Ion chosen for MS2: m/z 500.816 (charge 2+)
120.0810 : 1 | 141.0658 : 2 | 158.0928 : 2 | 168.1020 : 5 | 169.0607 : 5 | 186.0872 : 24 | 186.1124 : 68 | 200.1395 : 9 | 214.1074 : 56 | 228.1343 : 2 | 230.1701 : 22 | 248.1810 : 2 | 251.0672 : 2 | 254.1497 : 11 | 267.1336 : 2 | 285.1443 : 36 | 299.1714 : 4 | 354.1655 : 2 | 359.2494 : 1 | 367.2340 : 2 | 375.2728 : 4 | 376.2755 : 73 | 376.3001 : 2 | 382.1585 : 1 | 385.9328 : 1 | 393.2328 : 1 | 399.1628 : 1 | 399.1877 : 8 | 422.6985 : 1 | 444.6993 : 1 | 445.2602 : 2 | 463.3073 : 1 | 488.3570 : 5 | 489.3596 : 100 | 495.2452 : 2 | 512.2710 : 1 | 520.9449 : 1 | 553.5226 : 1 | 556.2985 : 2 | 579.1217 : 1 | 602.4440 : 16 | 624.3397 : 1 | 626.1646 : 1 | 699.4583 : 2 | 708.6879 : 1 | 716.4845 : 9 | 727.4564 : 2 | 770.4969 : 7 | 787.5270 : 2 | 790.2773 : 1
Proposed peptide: [Acetyl]-DLAGLLK[TMT6plex]
Conf.: 0.45
Other possibilities: [Acetyl]-DIAGLLK[TMT6plex] 0.45
The I/L forms fit the peaks equally well.
Neutral mass: 999.617 Da
Marked peaks (top candidate): 230.1701 (tag ion), 359.2494 (y1-NH3), 376.2755 (y1), 399.1877 (b4), 489.3596 (y2), 512.2710 (b5), 602.4440 (y3)

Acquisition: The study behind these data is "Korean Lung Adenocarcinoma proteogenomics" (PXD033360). The material is from Homo sapiens. Recorded for this sample: material: lung tissue; clinical group: never-smoker lung adenocarcinoma without EGFR or ALK alteration; extract: tryptic peptides, high-pH reversed-phase fraction, global proteome; fraction: 12. The protease here was trypsin. Instrument: Q Exactive (fragmentation by HCD).